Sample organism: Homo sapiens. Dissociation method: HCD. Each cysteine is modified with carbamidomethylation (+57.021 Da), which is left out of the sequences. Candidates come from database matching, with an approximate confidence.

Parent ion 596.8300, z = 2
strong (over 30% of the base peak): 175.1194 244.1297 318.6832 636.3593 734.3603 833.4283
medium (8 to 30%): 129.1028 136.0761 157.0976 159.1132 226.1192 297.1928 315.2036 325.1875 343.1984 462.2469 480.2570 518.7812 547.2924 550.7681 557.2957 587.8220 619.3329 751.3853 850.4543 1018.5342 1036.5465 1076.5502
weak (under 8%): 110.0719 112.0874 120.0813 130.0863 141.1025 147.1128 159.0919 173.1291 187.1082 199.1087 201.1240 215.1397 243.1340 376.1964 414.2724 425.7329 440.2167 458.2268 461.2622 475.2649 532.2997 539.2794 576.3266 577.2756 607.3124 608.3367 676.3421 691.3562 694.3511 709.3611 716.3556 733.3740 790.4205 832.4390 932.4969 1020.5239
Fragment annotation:
mz,ion
112.0874,immonium R-NH3
120.0813,immonium F
129.1028,a2
157.0976,b2
159.1132,internal SV-CO
175.1194,y1
187.1082,internal SV
226.1192,b3-H2O
244.1297,b3
315.2036,a4
318.6832,y5^2
325.1875,b4-H2O
343.1984,b4
376.1964,y6^2
425.7329,y7^2
461.2622,y3-NH3
462.2469,internal SAFR
475.2649,y8^2
518.7812,y9^2
532.2997,y4-NH3
539.2794,b6-H2O
547.2924,y10^2
557.2957,b6
587.8220,p-H2O^2
619.3329,y5-NH3
636.3593,y5
733.3740,y6-H2O
734.3603,y6-NH3
751.3853,y6
832.4390,y7-H2O
833.4283,y7-NH3
850.4543,y7
932.4969,y8-NH3
1018.5342,b10
1036.5465,y9
1076.5502,y10-NH3
Peptide matches: {"VGSVVDSAFRR": "99%"}
Mods: none; Error: +7.9 ppm; Explained intensity: 80%; Backbone bonds with an ion: 7 of 10; Source protein: Podocan (PODN, Q7Z5L7); Residues: 560-570; Species: Homo sapiens